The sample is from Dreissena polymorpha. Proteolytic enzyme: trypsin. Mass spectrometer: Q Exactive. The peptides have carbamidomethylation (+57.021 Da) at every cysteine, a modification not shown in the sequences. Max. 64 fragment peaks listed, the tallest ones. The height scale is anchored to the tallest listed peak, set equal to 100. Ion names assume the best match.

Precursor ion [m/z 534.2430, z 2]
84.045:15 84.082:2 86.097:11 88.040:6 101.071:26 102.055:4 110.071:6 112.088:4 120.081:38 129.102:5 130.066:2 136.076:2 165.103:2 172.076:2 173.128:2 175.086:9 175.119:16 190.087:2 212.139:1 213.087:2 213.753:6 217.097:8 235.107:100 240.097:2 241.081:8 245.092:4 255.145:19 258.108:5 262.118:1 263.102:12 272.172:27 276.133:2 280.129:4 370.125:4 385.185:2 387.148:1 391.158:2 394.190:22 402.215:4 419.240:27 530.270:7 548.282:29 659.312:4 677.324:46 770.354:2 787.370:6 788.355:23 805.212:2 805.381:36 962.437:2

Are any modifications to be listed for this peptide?
No, there is none to report.

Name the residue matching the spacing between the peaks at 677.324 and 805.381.
The distance between the peaks is 128.057, which fits the residue mass of glutamine (Q), 128.059.

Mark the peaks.
84.045,immonium E-H2O
88.040,a1
101.071,immonium Q
102.055,immonium E
112.088,immonium R-NH3
120.081,immonium F
175.119,y1
235.107,a2
240.097,int(QE-H2O)
245.092,b2-H2O
255.145,y2-NH3
258.108,int(QE)
263.102,b2
272.172,y2
276.133,int(FQ)
387.148,int(QEE)
391.158,b3
394.190,y6-H2O²⁺
402.215,y3-NH3
419.240,y3
530.270,y4-H2O
548.282,y4
659.312,y5-H2O
677.324,y5
787.370,y6-H2O
788.355,y6-NH3
805.381,y6

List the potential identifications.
{"DFQEEFPR": 0.99}

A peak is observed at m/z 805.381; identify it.
m/z: 805.381 | Ion: y6 | Description: the last 6 residues (QEEFPR), charge 1+